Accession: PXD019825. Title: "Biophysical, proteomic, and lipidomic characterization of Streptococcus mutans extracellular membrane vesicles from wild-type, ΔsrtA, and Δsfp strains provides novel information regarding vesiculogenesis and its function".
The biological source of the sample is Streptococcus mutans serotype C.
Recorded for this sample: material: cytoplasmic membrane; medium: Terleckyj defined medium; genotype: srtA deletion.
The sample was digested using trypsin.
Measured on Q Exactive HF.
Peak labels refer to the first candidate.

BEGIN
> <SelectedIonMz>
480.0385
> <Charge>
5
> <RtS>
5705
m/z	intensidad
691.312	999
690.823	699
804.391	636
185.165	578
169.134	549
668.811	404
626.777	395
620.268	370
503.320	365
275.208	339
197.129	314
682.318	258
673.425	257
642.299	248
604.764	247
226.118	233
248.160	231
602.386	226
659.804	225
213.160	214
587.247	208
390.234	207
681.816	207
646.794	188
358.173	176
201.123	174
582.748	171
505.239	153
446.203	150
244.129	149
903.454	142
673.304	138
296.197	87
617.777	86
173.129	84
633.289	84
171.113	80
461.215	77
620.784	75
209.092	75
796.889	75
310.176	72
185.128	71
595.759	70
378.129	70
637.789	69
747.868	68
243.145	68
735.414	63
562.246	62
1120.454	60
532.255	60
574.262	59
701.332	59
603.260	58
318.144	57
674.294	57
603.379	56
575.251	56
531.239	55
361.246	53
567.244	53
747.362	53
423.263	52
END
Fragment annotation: 248.160 y2; 361.246 y3; 532.255 y9^2; 642.299 y11^2; 690.823 y12^2; 747.362 y13^2; 796.889 y14^2; 243.145 b2; 358.173 b3; 505.239 b4; 620.268 b5; 691.312 b6; 804.391 b7; 903.454 b8; 633.289 y11-H2O^2; 681.816 y12-H2O^2; 682.318 y12-NH3^2; 226.118 b2-NH3; 673.304 b6-H2O; 171.113 internal-GL; 185.128 internal-AI; 185.165 internal-IV-CO; 213.160 internal-IV; 244.129 internal-KD; 318.144 internal-PGY; 378.129 internal-DFD; 747.868 y13^2 iso1
Interpretation: NKDFDAIVIPGYYTETGLITK with a calcium ion in place of two protons (+37.947 Da); the site is not settled
Certainty: highly likely, 90%
Other candidates: none
From protein: ABC transporter substrate-binding protein (IGS65_000420, A0AAX1K2I9)